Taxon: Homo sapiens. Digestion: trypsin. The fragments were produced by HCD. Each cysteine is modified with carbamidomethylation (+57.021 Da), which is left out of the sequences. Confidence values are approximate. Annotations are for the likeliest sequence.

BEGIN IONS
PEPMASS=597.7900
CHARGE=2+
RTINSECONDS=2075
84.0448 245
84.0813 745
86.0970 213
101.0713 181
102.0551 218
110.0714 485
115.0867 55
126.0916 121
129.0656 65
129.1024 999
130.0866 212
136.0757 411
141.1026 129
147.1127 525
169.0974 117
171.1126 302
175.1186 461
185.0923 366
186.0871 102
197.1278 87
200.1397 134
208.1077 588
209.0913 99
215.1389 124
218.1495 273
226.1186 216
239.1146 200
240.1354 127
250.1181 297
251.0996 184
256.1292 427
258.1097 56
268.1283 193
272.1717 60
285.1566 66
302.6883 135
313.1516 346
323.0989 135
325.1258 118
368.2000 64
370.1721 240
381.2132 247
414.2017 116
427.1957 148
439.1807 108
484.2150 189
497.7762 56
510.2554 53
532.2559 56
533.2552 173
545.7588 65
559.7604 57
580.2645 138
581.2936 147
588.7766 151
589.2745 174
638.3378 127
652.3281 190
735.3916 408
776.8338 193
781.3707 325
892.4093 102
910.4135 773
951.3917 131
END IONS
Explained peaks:
147.1127 y1 +K
218.1495 y2 +A
381.2132 y3 +Y
510.2554 y4 +E
581.2936 y5 +A
652.3281 y6 +A
781.3707 y7 +E
910.4135 y8 +E
285.1566 b2 +(+42.01)-NK
414.2017 b3 +E
129.1024 y1-18
130.0866 y1-17
200.1397 y2-18
892.4093 y8-18
268.1283 b2-17
129.0656 a1
588.7766 prec-18(2+)
589.2745 prec-17(2+)
84.0448 imm E-18
84.0813 imm K-17
102.0551 imm E
136.0757 imm Y
ID: (+42.01)-NKEEAAEYAK
Estimated confidence: almost certain, 99%
Modified residues: acetylation on the N-terminus | Chemical formula: C51H79N13O20 | Precursor mass error: +7.5 ppm | From protein: Small ribosomal subunit protein eS6 (RPS6, P62753) | Position in protein: 202-211 | Taxon: Homo sapiens | Precursor neutral mass: 1193.565 Da | Order not shown by the fragments: N1-K2